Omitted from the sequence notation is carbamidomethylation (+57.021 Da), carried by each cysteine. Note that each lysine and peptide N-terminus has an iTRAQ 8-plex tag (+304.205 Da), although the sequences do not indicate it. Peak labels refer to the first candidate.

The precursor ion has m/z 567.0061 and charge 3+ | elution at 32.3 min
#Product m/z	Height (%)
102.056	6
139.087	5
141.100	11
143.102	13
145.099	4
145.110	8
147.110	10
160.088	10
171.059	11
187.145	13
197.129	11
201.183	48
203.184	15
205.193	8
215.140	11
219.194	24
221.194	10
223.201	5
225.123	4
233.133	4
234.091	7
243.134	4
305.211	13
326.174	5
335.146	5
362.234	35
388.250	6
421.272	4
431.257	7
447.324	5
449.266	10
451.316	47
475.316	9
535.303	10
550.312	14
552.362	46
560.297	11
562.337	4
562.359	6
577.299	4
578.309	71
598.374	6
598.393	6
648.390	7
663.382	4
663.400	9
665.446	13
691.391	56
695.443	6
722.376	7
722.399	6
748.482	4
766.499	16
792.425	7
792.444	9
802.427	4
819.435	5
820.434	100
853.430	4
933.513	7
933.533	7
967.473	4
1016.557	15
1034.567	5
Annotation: E immonium 102.056, internal IT-28 187.145, internal IT-18 197.129, internal IT 215.140, internal EL-18 225.123, internal EL 243.134, whole tag 305.211, b1 362.234, a2 421.272, b2-18 431.257, b2 449.266, y1 451.316, a3 550.312, y2 552.362, b3-18 560.297, b3 578.309, a4 663.400, y3 665.446, b4 691.391, y4-18 748.482, y4 766.499, a5 792.444, b5-18 802.427, b5 820.434, b6 933.513, b7-18 1016.557, b7 1034.567
Call: GSELEITLTK (0.99)
Mods: only the fixed ones
Chemical formula: C61[13C]14H131N17[15N]2O24
Protein match: Isoleucine--tRNA ligase, cytoplasmic (Iars1, Q8BU30)
Position in protein: 1062-1071
Taxon: Mus musculus
Order taken from the database: none

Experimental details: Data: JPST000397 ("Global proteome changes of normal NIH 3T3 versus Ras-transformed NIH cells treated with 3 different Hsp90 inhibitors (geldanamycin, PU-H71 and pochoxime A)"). This one is from Mus musculus. Sample details: material: cultured fibroblast cells; time: 24 h treatment; medium: DMEM with 10% fetal bovine serum; mixed in run: normal NIH-3T3 and Ras-transformed NIH-3T3 cells treated with vehicle (DMSO), geldanamycin, PU-H71 or pochoxime A. Protease used: trypsin. The measurements were made on TripleTOF 5600.